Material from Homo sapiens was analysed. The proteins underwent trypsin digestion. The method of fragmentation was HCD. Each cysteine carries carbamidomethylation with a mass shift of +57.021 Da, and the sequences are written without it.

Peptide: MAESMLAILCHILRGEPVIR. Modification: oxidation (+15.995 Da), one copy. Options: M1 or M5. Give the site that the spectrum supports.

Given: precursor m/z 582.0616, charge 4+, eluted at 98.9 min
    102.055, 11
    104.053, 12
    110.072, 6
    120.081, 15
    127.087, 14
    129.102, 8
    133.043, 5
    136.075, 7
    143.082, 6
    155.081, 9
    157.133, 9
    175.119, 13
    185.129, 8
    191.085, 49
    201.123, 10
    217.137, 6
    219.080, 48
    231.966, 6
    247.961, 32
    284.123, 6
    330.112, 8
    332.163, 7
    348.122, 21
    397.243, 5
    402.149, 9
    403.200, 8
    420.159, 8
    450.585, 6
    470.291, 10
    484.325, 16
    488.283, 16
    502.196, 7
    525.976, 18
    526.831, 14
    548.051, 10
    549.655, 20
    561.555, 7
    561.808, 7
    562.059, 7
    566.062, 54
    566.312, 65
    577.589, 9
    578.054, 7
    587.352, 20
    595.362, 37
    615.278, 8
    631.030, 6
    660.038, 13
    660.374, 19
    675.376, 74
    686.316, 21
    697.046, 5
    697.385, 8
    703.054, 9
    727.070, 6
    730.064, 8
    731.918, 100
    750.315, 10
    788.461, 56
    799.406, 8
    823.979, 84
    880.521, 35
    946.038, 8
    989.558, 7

Fits M1, not M5: b(2) at 219.080, b(3) at 348.122 and y(17)(3+) at 660.038. Position of the modification: M1. Written out: M[Oxidation]AESMLAILCHILRGEPVIR.

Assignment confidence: 99%
Assigned peaks: Imm-E at 102.06, Imm-M at 104.05, Imm-H at 110.07, Imm-C(cam) at 133.04, b(2)-CH4SO at 155.08, LA-CO internal at 157.13, y(1) at 175.12, LA internal at 185.13, a(2) at 191.09, b(2) at 219.08, b(3)-CH4SO at 284.12, b(3)-H2O at 330.11, SML internal at 332.16, b(3) at 348.12, y(10)(3+) at 397.24, SMLA internal at 403.20, y(11)(3+) at 450.59, y(8)(2+) at 470.29, y(4) at 484.33, y(12)(3+) at 488.28, b(5)-CH4SO at 502.20, y(13)(3+) at 525.98, y(9)(2+) at 526.83, y(14)(3+) at 549.66, prec-CH4SO(4+) at 566.06, prec-CH4SO(4+) M+1 at 566.31, y(15)(3+) at 587.35, y(10)(2+) at 595.36, b(6)-CH4SO at 615.28, y(16)(3+) at 631.03, y(17)(3+) at 660.04, y(17)(3+) M+1 at 660.37, y(11)(2+) at 675.38, b(7)-CH4SO at 686.32, y(18)(3+) at 703.05, y(12)(2+) at 731.92, b(7) at 750.32, y(13)(2+) at 788.46, b(8)-CH4SO at 799.41, y(14)(2+) at 823.98, y(15)(2+) at 880.52, y(16)(2+) at 946.04, y(17)(2+) at 989.56